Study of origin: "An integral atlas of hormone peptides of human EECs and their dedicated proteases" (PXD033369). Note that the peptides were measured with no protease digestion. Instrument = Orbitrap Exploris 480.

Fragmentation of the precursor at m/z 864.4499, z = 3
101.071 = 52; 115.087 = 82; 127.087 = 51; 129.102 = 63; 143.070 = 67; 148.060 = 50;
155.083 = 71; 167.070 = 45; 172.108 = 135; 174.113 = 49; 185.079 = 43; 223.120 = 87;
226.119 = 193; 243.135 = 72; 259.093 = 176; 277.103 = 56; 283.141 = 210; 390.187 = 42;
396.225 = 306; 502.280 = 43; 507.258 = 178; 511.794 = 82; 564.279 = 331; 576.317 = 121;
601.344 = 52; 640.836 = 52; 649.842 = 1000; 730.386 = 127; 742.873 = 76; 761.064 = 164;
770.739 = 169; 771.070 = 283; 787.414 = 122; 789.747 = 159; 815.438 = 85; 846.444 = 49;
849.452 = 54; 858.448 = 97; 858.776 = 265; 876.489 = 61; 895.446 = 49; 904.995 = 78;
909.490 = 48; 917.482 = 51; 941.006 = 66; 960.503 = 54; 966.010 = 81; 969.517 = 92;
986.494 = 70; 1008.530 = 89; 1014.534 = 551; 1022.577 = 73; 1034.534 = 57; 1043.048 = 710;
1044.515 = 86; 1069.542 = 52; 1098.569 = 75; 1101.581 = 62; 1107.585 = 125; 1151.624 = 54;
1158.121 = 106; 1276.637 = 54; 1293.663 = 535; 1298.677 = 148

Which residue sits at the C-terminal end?
The residue is glutamate (E).

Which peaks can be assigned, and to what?
101.07 (imm Q) | 127.09 (int. GP-CO) | 148.06 (y1) | 155.08 (int. GP) | 226.12 (int. PQ) | 243.14 (int. LE) | 259.09 (y2-H2O) | 277.10 (y2) | 283.14 (int. GPQ) | 390.19 (y3) | 396.23 (int. LGPQ) | 507.26 (b5) | 564.28 (b6) | 640.84 (y11-H2O^2+) | 649.84 (y11^2+) | 742.87 (y13^2+) | 770.74 (y21^3+) | 771.07 (y21^3+ isotope) | 789.75 (y22^3+) | 858.45 (precursor-H2O^3+) | 858.78 (precursor-NH3^3+) | 895.45 (b9) | 917.48 (y16^2+) | 966.01 (y17^2+) | 986.49 (y8) | 1008.53 (b10) | 1014.53 (y18^2+) | 1034.53 (y19-NH3^2+) | 1043.05 (y19^2+) | 1098.57 (y20-NH3^2+) | 1101.58 (b21^2+) | 1107.59 (b11) | 1158.12 (b22^2+) | 1276.64 (b13-NH3) | 1293.66 (b13) | 1298.68 (y11)

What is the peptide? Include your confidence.
(-17.03)-QLGPQGPPHLVADPSKKQGPWLEE 99%